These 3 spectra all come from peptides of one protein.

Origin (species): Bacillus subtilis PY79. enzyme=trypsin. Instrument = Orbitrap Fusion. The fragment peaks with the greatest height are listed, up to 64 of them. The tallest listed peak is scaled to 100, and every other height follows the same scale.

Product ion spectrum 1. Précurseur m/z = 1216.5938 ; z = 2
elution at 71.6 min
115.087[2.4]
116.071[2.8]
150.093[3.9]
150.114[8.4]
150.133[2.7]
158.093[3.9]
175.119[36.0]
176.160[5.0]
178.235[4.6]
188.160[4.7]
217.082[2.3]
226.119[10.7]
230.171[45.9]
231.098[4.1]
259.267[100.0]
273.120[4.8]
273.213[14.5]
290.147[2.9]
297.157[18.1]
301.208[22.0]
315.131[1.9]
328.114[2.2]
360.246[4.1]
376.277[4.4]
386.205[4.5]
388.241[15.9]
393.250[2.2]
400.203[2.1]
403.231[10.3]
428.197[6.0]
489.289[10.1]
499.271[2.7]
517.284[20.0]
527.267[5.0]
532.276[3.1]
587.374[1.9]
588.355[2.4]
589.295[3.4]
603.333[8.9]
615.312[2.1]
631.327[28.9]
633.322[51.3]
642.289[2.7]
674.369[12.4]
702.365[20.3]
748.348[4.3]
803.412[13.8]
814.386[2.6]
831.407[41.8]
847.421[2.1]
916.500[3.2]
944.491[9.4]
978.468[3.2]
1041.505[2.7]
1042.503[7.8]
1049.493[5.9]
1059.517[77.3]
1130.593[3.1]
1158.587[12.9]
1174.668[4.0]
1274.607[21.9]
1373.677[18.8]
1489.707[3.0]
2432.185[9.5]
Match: [+229.1629]-ASENAEIDVPQAMVDTELDR
Confidence in the match: firm, 99%
Other contenders: none close
Peak assignments:
1059.517 b8
633.322 y5
230.171 whole tag
831.407 b6
175.119 y1
631.327 b4
301.208 b1
1274.607 y11
702.365 b5
517.284 b3
1373.677 y12
297.157 internal-PQA
388.241 b2
273.213 a1
803.412 a6
1158.587 b9
674.369 a5
226.119 internal-PQ
403.231 y3
489.289 a3
2432.185 precursor
944.491 b7
603.333 a4
428.197 internal-PQAM
1049.493 y9
527.267 internal-PQAMV
273.120 y2-NH3
386.205 y3-NH3
748.348 y6
231.098 internal-TE
360.246 a2
158.093 y1-NH3
916.500 a7
978.468 y8
532.276 y4
1130.593 a9
290.147 y2
1041.505 b8-H2O
499.271 b3-H2O
642.289 internal-PQAMVD
814.386 b6-NH3
217.082 internal-SE
847.421 y7
615.312 y5-H2O
315.131 internal-ENA

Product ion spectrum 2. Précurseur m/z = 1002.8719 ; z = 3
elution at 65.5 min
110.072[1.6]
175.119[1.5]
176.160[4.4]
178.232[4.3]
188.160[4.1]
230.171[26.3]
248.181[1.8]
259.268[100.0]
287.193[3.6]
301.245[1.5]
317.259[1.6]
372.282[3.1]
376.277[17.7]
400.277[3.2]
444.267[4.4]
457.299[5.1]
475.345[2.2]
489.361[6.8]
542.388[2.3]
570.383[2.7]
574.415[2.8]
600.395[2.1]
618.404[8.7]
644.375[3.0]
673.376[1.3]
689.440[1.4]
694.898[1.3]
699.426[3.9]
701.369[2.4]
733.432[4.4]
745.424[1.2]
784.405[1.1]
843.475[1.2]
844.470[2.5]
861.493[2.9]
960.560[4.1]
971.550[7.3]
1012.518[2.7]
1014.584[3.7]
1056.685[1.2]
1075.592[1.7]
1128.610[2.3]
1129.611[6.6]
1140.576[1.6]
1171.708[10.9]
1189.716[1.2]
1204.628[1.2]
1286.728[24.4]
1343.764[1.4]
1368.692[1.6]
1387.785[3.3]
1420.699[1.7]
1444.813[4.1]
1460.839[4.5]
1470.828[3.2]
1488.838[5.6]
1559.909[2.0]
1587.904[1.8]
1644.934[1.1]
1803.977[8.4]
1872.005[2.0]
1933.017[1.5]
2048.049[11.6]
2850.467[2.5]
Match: [+229.1629]-GLGIEK[+229.1629]DDTTVTDEDVQNELK[+229.1629]
Confidence in the match: firm, 99%
Other contenders: none close
Peak assignments:
230.171 whole tag
1286.728 b8
376.277 y1
2048.049 b15
1171.708 b7
618.404 y3
1803.977 b13
489.361 y2
1488.838 b10
457.299 b3
1460.839 a10
699.426 b5
287.193 b1
1387.785 b9
400.277 b2
1470.828 b10-H2O
372.282 a2
570.383 b4
542.388 a4
600.395 y3-H2O
1559.909 a11
1587.904 b11
1933.017 b14
1056.685 b6
843.475 y5-NH3

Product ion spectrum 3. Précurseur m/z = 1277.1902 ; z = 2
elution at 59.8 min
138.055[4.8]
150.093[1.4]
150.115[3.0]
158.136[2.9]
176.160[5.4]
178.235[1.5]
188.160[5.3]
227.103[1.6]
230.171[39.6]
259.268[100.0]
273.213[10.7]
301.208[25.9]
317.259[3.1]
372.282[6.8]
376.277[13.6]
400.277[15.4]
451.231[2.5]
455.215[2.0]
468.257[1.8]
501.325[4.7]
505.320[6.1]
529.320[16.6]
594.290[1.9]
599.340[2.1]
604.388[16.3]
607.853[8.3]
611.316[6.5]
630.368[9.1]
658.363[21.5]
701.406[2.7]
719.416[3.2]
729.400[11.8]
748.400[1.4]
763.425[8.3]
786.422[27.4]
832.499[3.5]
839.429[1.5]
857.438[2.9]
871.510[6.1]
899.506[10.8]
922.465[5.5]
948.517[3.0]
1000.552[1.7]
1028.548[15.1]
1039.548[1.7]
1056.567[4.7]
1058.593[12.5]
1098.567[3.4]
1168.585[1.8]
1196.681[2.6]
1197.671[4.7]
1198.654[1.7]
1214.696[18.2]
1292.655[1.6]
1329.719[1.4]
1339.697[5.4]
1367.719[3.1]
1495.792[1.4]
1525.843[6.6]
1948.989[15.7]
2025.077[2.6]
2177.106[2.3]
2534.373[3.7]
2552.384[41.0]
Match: [+229.1629]-AVEEAGIEPVDRPEIDVEK[+229.1629]
Confidence in the match: firm, 99%
Other contenders: none close
Peak assignments:
230.171 whole tag
786.422 b6
301.208 b1
658.363 b4
1214.696 y8
529.320 b3
604.388 y3
400.277 b2
1028.548 b8
376.277 y1
1058.593 y7
729.400 b5
899.506 b7
273.213 a1
630.368 a4
763.425 y11 2+
372.282 a2
1525.843 y11
871.510 a7
505.320 y2
1339.697 b11
1197.671 y8-NH3
501.325 a3
832.499 y5
719.416 y4
948.517 y15 2+
701.406 y4-H2O
2025.077 y16
1196.681 y8-H2O
455.215 internal-PEID
468.257 internal-PVDR
1000.552 a8
227.103 internal-EP
1329.719 y9
748.400 b12 2+
1495.792 b12

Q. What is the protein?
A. Trigger factor (tig, P80698).

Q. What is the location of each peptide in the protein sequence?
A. AVEEAGIEPVDRPEIDVEK (79-97), GLGIEKDDTTVTDEDVQNELK (123-143), ASENAEIDVPQAMVDTELDR (296-315).

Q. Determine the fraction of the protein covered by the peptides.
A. They cover 60 of 424 residues (14%).